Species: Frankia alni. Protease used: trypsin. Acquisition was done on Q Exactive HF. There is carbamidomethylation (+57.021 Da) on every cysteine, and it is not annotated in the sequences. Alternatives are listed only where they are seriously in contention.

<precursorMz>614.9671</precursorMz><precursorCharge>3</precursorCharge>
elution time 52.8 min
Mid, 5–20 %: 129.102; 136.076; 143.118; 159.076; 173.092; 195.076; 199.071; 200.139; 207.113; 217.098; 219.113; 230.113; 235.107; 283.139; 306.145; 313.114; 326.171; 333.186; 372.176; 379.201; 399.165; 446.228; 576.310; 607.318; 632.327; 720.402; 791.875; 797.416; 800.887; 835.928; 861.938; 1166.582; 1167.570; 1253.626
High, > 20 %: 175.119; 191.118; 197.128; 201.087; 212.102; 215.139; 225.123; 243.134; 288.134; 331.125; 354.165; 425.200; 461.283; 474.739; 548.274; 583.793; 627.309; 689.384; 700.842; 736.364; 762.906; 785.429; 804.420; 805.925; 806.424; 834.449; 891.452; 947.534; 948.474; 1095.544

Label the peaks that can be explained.
ion	m/z
internal SA	159.076
internal EA-CO	173.092
y1	175.119
internal AF-CO	191.118
internal KA	200.139
internal EA	201.087
internal FS-CO	207.113
a2	215.139
internal FS-H2O	217.098
internal AF	219.113
b2-H2O	225.123
internal FS	235.107
b2	243.134
internal AFS-H2O	288.134
internal AFS	306.145
y3	333.186
b3-H2O	354.165
b3	372.176
b4-H2O	425.200
y8++	446.228
y4	461.283
y9++	474.739
y10++	548.274
y5	576.310
y11++	583.793
y12++	627.309
y13++	700.842
y14++	736.364
y15-H2O++	791.875
y15++	800.887
y7	804.420
y8	891.452
y9	948.474
y10	1095.544
y11	1166.582
y12	1253.626

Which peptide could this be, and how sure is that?
ELEAFSAFGSDLDKASR (0.99)

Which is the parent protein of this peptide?
ATP synthase subunit alpha (atpA, Q0RDB2), residues 403 to 419.

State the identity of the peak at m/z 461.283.
For m/z 461.283, the assignment is y4: the last 4 residues (KASR), charge 1+.

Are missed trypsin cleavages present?
The missed-cleavage count is 1, with no cut after K14.

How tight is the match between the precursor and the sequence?
Referenced to the computed m/z of 614.9671, the error is 0.0 ppm.